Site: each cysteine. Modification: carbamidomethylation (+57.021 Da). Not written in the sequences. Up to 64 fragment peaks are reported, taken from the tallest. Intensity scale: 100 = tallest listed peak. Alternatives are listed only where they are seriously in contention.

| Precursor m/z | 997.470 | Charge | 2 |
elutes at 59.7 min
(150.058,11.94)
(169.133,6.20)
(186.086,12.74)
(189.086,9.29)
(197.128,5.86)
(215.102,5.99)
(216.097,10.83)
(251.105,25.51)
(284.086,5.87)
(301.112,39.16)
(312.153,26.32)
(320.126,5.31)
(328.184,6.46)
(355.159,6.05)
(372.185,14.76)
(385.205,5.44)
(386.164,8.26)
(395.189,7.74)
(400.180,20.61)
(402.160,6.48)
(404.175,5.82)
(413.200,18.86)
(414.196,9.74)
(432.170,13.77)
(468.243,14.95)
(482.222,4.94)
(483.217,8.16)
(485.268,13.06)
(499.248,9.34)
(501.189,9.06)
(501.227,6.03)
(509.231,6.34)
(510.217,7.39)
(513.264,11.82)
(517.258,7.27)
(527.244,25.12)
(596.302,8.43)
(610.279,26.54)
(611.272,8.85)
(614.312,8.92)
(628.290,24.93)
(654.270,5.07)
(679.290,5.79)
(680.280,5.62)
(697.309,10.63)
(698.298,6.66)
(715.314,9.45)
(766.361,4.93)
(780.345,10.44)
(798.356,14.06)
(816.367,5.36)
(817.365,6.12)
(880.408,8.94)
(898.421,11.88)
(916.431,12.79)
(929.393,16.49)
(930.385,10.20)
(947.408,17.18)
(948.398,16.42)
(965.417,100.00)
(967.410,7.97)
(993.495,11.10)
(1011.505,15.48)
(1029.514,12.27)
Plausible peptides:
1. GQDVLTTSGGIPVDTNTSTM	confident
Calculated monoisotopic mass: 1992.9310 Da; Matched intensity: 65%; Termini: one end was not made by the enzyme
Peak labels: y1 at 150.058, internal-PV-CO at 169.133, b2 at 186.086, internal-TS at 189.086, internal-PV at 197.128, internal-DV at 215.102, internal-TN at 216.097, y2 at 251.105, b3-NH3 at 284.086, b3 at 301.112, internal-PVD at 312.153, y3-H2O at 320.126, internal-DVL at 328.184, a4 at 372.185, b4 at 400.180, internal-TNTS at 404.175, internal-PVDT at 413.200, internal-DTNT at 432.170, a5 at 485.268, b5 at 513.264, internal-PVDTN at 527.244, b6-H2O at 596.302, b6 at 614.312, internal-PVDTNT at 628.290, y6 at 654.270, b10-H2O at 898.421, b10 at 916.431, y9-H2O at 947.408, y9-NH3 at 948.398, y9 at 965.417, b11-H2O at 1011.505, b11 at 1029.514

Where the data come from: Source organism: Actinia fragacea. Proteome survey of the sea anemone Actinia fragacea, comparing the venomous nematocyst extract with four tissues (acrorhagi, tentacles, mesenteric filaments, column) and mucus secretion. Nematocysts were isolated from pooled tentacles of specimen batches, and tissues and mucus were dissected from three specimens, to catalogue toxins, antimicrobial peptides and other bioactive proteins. Sample details: extract: SDT buffer protein extract, trypsin digest. Digestion was done with trypsin. The mass spectrometer used for acquisition was Q Exactive HF.